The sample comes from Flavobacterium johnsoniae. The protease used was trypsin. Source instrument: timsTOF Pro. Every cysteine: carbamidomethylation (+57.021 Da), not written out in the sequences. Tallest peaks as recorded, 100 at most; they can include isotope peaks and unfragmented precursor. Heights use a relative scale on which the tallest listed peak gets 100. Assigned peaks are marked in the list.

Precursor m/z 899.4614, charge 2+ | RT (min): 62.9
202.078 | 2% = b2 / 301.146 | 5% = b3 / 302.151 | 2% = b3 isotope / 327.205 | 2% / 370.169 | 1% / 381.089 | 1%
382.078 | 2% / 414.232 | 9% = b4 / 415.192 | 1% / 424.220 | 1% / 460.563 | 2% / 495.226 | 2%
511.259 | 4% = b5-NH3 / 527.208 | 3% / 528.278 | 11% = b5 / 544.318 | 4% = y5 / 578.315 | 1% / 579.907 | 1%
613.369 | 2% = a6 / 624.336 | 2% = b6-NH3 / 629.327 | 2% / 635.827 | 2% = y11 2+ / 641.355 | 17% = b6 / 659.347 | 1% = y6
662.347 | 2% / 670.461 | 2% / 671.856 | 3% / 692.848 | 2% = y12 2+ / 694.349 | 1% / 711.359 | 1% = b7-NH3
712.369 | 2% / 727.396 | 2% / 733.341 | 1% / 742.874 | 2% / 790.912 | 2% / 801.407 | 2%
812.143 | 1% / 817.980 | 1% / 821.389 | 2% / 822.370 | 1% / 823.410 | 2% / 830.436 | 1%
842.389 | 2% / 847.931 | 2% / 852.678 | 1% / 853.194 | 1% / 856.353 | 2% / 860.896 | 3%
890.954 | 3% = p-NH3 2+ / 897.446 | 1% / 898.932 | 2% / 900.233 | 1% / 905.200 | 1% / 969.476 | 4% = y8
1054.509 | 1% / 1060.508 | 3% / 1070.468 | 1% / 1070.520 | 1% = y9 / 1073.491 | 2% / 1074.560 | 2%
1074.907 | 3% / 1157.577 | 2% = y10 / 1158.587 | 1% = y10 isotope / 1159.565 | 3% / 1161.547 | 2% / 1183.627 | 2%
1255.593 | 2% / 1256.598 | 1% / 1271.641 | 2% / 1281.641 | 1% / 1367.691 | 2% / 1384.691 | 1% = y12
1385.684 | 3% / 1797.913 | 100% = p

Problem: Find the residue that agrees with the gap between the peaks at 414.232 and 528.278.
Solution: Gap of 114.046 observed, consistent with residue mass 114.043 for asparagine (N).

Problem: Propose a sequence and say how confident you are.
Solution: SNVLNLSTFYDGSRPK, 0.99

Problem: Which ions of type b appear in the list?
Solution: b2, b3, b4, b5 and b6.

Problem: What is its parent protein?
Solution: ATP-dependent endonuclease of the OLD family-like protein (Fjoh_3655, A5FDQ0), residues 432 to 447.

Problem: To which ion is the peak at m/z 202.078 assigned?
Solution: At m/z 202.078 the ion is b2, which denotes the first 2 residues (SN), charge 1+.

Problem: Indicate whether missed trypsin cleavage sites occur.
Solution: None.